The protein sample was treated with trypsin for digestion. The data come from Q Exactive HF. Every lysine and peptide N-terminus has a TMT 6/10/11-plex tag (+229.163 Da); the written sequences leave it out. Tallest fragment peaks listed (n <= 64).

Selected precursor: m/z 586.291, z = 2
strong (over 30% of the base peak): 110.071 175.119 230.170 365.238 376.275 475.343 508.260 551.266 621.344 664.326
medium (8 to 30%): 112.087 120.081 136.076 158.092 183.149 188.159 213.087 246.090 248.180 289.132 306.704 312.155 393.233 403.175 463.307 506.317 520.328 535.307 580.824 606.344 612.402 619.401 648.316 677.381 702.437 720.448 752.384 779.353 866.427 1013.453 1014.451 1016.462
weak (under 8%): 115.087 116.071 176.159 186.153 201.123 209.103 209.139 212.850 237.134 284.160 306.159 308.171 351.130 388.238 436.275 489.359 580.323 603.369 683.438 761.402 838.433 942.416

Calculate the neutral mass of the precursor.
The calculation (m/z − 1.00728) × 2 returns 1170.567 Da.

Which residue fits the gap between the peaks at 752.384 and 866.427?
Gap of 114.043 observed, consistent with residue mass 114.043 for asparagine (N).

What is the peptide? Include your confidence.
YDIMNMR
Match confidence: 0.99

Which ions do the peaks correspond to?
y1 175.119, y2 306.159, y5 664.326, y6 779.353, b1 393.233, b2 508.260, b3 621.344, b4 752.384, b5 866.427, y1-NH3 158.092, y2-NH3 289.132, y3-NH3 403.175, a1 365.238, a5 838.433, R-NH3 immonium 112.087, Y immonium 136.076, cleaved tag 230.170

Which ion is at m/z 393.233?
The identity of the m/z 393.233 peak is b1: the first residue (Y), charge 1+.

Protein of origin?
Troponin T, fast skeletal muscle (A0A9L0T1S2), residues 370 to 376.

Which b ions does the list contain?
b1, b2, b3, b4 and b5.